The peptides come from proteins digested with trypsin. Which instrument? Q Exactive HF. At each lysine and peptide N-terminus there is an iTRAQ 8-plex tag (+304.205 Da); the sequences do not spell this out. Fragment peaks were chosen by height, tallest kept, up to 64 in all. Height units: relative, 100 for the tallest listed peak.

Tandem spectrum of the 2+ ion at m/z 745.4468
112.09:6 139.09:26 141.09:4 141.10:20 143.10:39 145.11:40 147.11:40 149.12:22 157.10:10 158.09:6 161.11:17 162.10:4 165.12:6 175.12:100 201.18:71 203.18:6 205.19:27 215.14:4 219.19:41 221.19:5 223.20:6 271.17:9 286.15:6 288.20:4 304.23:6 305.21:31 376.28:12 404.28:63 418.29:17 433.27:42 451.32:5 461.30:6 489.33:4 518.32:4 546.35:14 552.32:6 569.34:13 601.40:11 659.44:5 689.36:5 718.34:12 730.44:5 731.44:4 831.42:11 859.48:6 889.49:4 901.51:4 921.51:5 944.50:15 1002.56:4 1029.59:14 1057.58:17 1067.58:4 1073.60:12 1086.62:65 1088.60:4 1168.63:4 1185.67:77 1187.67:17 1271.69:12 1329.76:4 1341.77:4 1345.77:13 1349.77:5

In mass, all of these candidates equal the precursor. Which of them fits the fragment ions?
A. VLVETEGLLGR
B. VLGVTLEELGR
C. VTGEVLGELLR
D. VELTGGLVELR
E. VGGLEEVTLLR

The answer is E. b and y ions matched: 3 for A, 3 for B, 4 for C, 4 for D and 11 for E.

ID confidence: almost certain
Annotation:
imm R-NH3	112.09
y1-NH3	158.09
y1	175.12
y2-NH3	271.17
y2	288.20
whole tag	305.21
a1	376.28
b1	404.28
b2	461.30
b3	518.32
y5	601.40
y6	730.44
y7	859.48
b6	889.49
y9	1029.59
y10	1086.62